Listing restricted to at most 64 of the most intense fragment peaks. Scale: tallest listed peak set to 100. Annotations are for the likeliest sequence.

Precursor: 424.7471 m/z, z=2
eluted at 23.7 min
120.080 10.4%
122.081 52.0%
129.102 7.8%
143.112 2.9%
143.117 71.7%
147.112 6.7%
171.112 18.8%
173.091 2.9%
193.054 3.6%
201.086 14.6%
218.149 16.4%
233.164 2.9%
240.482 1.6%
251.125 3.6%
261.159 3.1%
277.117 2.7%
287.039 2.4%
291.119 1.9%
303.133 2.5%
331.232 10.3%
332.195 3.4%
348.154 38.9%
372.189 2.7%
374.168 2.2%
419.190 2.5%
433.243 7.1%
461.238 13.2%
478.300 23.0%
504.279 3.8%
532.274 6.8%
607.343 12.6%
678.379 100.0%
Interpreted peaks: 147.112 (y1), 218.149 (y2), 331.232 (y3), 478.300 (y4), 607.343 (y5), 678.379 (y6), 171.112 (b2), 129.102 (y1-H2O), 143.117 (a2), 173.091 (int(AE-CO)), 201.086 (int(AE)), 233.164 (int(FL-CO)), 261.159 (int(FL)), 277.117 (int(EF)), 332.195 (int(FLA)), 348.154 (int(AEF)), 461.238 (int(AEFL)), 120.080 (immonium F)
Shortlist:
1) AVAEFLAK - firm, 99%
Precursor mass error: -0.8 ppm | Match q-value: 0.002 | Protein: Pyruvate-flavodoxin oxidoreductase 3 (SS50377_15961, K7REL0) | Residues: 1138-1145

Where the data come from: The sample was obtained from Spironucleus salmonicida. Conditions of this sample: extract: native anti-HA co-immunoprecipitation eluate. Protein digestion was performed with trypsin. The mass spectrometer used for acquisition was Orbitrap Fusion Lumos.